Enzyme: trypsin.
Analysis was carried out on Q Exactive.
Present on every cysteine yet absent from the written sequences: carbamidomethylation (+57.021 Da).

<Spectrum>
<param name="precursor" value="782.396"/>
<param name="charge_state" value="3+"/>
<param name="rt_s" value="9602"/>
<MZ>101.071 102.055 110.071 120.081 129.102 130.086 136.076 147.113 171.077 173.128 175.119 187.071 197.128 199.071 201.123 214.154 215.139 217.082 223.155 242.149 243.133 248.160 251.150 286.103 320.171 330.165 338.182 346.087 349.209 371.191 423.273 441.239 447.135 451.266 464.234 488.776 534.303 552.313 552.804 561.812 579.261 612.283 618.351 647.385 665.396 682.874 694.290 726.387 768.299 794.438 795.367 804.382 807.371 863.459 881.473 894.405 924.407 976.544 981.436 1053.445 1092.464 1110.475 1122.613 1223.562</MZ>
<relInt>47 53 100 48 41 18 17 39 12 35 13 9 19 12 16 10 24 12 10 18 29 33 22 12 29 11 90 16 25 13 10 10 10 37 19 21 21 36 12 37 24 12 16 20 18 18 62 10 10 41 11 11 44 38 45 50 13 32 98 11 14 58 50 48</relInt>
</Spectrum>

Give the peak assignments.
101.071: immonium Q
102.055: immonium E
110.071: immonium H
129.102: y1-H2O
130.086: y1-NH3
147.113: y1
173.128: a2
197.128: LT-H2O internal
199.071: ES-H2O internal
201.123: b2
214.154: LQ-CO internal
215.139: LT internal
217.082: ES internal
223.155: LH-CO internal
242.149: LQ internal
243.133: LE internal
248.160: y2
251.150: LH internal
320.171: b3-H2O
330.165: LES internal
338.182: b3
346.087: DDD internal
349.209: y3
371.191: QLE internal
423.273: a4
441.239: b8++
447.135: DDDT internal
451.266: b4
464.234: y4
488.776: b9-H2O++
534.303: b5-H2O
552.313: b5
552.804: b10-H2O++
561.812: b10++
579.261: y5
612.283: y11++
618.351: b11++
647.385: b6-H2O
665.396: b6
682.874: b12++
694.290: y6
726.387: b13++
794.438: b7
807.371: y7
863.459: b8-H2O
881.473: b8
894.405: y8
976.544: b9-H2O
981.436: y9
1092.464: y10-H2O
1110.475: y10
1122.613: b10
1223.562: y11

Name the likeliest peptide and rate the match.
SLHLTLESLQLESSIDDDTTK (prob. 99%)

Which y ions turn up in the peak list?
y1, y2, y3, y4, y5, y6, y7, y8, y9, y10 and y11.

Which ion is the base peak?
The ion immonium H gives the peak at m/z 110.071; it corresponds to the immonium ion of histidine.

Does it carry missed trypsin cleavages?
None were missed.